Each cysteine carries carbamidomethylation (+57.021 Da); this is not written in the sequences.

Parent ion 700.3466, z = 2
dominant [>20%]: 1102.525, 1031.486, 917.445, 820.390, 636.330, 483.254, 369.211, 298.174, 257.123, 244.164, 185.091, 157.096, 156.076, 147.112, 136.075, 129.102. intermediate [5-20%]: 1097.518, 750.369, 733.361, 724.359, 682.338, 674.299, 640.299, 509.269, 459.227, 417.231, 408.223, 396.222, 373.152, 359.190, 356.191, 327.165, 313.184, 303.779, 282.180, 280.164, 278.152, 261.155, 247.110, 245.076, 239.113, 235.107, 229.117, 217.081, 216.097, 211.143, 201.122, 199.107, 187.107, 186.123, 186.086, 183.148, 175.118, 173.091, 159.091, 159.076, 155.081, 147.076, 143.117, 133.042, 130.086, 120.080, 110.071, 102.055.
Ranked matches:
1. SPLANPSGGAGNVMK - 90%
Modified residues: none
Formula: C58H98N18O20S
Error: -9.9 ppm
Backbone bonds with an ion: 9 of 14
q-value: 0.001
Protein match: Tudor domain-containing protein 15-like isoform X1 (LOC116300331, A0A6P8IC51)
Measured neutral mass: 1398.679 Da
Order not fixed by the main ion series: S1-P2, G9-V13
Marked peaks:
* 129.102 = y1-H2O
* 130.086 = y1-NH3
* 147.112 = y1
* 157.096 = a2
* 185.091 = b2
* 186.086 = int. GGA
* 278.152 = y2
* 280.164 = b3-H2O
* 282.180 = int. PLA
* 298.174 = b3
* 369.211 = b4
* 396.222 = int. PLAN
* 459.227 = y10 2+
* 483.254 = b5
* 724.359 = b8
* 733.361 = y8
* 820.390 = y9
* 917.445 = y10
* 1031.486 = y11
* 1102.525 = y12

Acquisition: The specimen is from Actinia fragacea. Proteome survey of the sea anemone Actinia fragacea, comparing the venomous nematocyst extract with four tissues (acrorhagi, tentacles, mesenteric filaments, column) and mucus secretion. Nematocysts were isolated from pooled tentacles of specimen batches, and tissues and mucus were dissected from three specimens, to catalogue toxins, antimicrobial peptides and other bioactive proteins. SDT lysis with sonication (tissues homogenised), FASP with trypsin digestion, C18 desalting; nano-LC-MS/MS on PepMap C18 column, Q Exactive HF, positive mode, data-dependent top-15 acquisition. The sample: extract: SDT buffer protein extract, trypsin digest. Proteins were proteolysed with trypsin. Precursors were fragmented using HCD; instrument: Q Exactive HF.